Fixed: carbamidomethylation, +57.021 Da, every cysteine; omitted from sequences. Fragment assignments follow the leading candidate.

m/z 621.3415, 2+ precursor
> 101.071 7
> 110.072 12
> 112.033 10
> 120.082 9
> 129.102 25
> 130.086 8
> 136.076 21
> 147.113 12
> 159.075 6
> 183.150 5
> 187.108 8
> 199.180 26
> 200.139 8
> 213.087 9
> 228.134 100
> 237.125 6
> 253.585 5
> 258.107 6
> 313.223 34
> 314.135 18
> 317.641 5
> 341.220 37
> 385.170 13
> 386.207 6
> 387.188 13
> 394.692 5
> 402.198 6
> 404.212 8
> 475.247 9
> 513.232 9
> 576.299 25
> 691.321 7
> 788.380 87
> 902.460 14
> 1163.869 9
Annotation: imm Q (101.07), y1-H2O (129.10), y1-NH3 (130.09), y1 (147.11), a3 (200.14), internal PD (213.09), b3 (228.13), internal QE (258.11), a4 (313.22), internal PDT (314.14), b4 (341.22), internal PDTA (385.17), y3-H2O (386.21), y3-NH3 (387.19), y7++ (394.69), y3 (404.21), y4 (475.25), internal PDTAQ (513.23), y5 (576.30), y6 (691.32), y7 (788.38)
Candidate: GGIIIPDTAQEK (0.99)
Chemical formula: C54H92N14O19 | Theoretical neutral mass: 1240.6663 Da | Precursor error: +1.7 ppm | Bond coverage: 8 of 11 | Protein match: Co-chaperonin GroES (groES, S5ZRL7) | Position in protein: 23-34 | Specificity: one end was not made by the enzyme | Order not shown by the fragments: G1-I3, Q10-E11

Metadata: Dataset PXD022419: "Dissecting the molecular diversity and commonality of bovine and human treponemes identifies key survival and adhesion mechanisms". Conditions of this sample: organism: Treponema pedis; material: cell pellet. The proteins had been digested by trypsin. Instrument for these spectra: Q Exactive.